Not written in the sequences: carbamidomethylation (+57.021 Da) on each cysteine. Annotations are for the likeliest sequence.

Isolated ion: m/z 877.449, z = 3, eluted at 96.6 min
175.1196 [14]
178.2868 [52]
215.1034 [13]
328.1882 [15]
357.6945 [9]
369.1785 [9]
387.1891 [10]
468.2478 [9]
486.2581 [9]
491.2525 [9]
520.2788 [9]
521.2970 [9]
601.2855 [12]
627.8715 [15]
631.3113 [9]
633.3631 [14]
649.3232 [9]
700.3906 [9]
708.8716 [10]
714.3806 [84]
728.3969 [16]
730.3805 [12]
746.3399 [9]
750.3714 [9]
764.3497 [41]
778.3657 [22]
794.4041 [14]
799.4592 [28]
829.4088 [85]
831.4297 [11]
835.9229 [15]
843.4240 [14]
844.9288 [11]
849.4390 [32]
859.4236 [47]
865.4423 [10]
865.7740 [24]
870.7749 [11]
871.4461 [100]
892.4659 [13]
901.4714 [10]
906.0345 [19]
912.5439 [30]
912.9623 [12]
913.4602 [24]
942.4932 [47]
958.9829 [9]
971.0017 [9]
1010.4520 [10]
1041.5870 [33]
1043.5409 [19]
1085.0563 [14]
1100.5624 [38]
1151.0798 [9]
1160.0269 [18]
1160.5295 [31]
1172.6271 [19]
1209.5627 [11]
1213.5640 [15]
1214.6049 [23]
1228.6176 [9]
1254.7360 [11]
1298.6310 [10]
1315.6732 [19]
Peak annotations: no assignments
Leading candidate: no peptide assigned
Observed mass: 2629.325 Da

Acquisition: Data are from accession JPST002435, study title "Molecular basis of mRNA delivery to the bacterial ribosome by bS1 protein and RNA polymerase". Taxon: Escherichia coli. Conditions of this sample: fraction: peptide SEC fraction 7. The enzyme used for digestion was trypsin. Instrument: Orbitrap Fusion Lumos (fragmentation by HCD).